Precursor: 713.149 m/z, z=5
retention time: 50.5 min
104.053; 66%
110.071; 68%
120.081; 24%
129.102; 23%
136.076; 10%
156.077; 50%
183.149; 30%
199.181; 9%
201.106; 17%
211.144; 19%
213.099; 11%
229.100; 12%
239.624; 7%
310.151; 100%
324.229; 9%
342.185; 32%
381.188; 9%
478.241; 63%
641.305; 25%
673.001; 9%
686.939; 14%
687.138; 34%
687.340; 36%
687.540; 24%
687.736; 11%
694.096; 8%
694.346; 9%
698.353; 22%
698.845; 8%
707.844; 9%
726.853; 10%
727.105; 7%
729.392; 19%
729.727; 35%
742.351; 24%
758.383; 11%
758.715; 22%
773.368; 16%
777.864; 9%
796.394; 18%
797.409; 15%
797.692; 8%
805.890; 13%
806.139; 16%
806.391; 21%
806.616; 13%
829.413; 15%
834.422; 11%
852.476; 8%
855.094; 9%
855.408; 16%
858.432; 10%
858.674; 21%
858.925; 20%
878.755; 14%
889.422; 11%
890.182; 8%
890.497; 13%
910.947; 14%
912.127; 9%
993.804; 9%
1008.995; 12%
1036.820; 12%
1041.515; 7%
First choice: MPILENMVAGDKMDPVSAAHDLLSHFTYPAPGH
Conf.: 90%
Modified residues: none; Formula: C158H241N41O47S3; Calculated mass: 3560.6891 Da; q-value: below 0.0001; Protein: LAO/AO transport system ATPase (Amuc_2020, B2UP59); Organism: Akkermansia muciniphila
Peaks accounted for:
104.053  imm M
110.071  imm H
120.081  imm F
136.076  imm Y
156.077  y_1
183.149  internal-PI-CO
201.106  a_2
211.144  internal-PI
213.099  y_2
229.100  b_2
239.624  y_5^2+
310.151  y_3
324.229  internal-PIL
342.185  b_3
381.188  y_4
478.241  y_5
641.305  y_6
673.001  y_19^3+
686.939  y_32^5+
687.138  y_32^5+ isotope
687.340  y_32^5+ 2nd isotope
687.540  y_32^5+ 3rd isotope
698.353  b_6
742.351  y_7
796.394  y_14^2+
878.755  y_25^3+
889.422  y_8
910.947  y_17^2+
1008.995  y_19^2+

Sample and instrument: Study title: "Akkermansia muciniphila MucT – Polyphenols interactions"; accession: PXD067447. The specimen is from Akkermansia muciniphila ATCC BAA-835. Experimental condition: strain: MucT (ATCC BAA-835); material: cells; medium: basal medium; treatment: vehicle control; time: 21 h. Proteolytic enzyme: trypsin. MS/MS on Orbitrap Exploris 480, fragmentation by HCD.